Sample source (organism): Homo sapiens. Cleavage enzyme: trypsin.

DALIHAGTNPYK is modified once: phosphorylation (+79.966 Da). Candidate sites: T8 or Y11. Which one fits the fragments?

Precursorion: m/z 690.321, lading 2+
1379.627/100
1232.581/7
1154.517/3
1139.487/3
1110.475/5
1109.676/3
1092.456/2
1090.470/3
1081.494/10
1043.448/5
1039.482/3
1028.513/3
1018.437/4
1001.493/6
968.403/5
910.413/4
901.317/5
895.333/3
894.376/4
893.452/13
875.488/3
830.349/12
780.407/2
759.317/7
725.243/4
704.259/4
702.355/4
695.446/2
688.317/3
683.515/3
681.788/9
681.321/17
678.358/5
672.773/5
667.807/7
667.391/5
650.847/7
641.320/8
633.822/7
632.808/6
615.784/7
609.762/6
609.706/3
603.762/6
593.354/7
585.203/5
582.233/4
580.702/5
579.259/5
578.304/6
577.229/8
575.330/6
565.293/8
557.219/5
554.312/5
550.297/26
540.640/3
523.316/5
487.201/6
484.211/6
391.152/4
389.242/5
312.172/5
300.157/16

Modification site Y11, peptide DALIHAGTNPY(ph)K. Putting the modification on Y11 matches y3 at 487.201 and b9 at 893.452; putting it on T8 does not.

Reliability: 0.99
Matched peaks: b3 = 300.16 | y8++ = 484.21 | y3 = 487.20 | b5 = 550.30 | y11++ = 632.81 | prec-H3PO4++ = 641.32 | b7 = 678.36 | prec-H2O++ = 681.32 | y6 = 759.32 | y7 = 830.35 | b9 = 893.45